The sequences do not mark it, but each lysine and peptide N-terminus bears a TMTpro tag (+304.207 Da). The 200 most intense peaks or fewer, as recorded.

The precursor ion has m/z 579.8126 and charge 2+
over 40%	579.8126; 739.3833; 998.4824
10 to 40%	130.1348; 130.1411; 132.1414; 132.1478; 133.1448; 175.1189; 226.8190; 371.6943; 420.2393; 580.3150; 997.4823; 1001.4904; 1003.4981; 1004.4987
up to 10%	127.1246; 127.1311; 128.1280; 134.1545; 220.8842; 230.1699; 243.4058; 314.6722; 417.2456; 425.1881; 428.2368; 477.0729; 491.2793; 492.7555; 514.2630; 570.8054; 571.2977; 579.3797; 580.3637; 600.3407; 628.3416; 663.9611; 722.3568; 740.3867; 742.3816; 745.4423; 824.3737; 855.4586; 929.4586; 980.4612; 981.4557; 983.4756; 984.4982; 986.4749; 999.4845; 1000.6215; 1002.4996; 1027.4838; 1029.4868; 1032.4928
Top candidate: DAHNLER, 0.98
Molecular formula: C42[13C]7H80N14[15N]2O16 | Theoretical neutral mass: 1157.6114 Da | Precursor error: -0.6 ppm | Share of listed intensity explained: 63% | Bonds covered: 6 of 6 | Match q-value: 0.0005 | From protein: Cell division inhibitor SULA (sulA, Q6ML18) | Position in protein: 325-331 | Protein's organism: Bdellovibrio bacteriovorus | Precursor neutral mass: 1157.611 Da
Annotated peaks:
579.8126 prec++
739.3833 y6
132.1414 tag reporter
132.1478 tag reporter
133.1448 tag reporter
130.1411 tag reporter
371.6943 b4++
175.1189 y1
130.1348 tag reporter
580.3150 prec++ M+1
420.2393 b1
127.1311 tag reporter
128.1280 tag reporter
134.1545 tag reporter
127.1246 tag reporter
984.4982 b6
628.3416 b3
740.3867 y6 M+1
742.3816 b4
492.7555 b6++
571.2977 prec-NH3++
491.2793 b2
722.3568 y6-NH3
600.3407 a3
855.4586 b5
428.2368 b5++
514.2630 y4-NH3
570.8054 prec-H2O++
417.2456 y3

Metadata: The sample originates from Bdellovibrio bacteriovorus HD100. Sample details: strain: HD100 and K-12 MG1655; material: cell pellet; genotype: wild type; medium: Ca/HEPES buffer. Proteolysis was carried out with trypsin. Analysis was carried out on Orbitrap Fusion Lumos.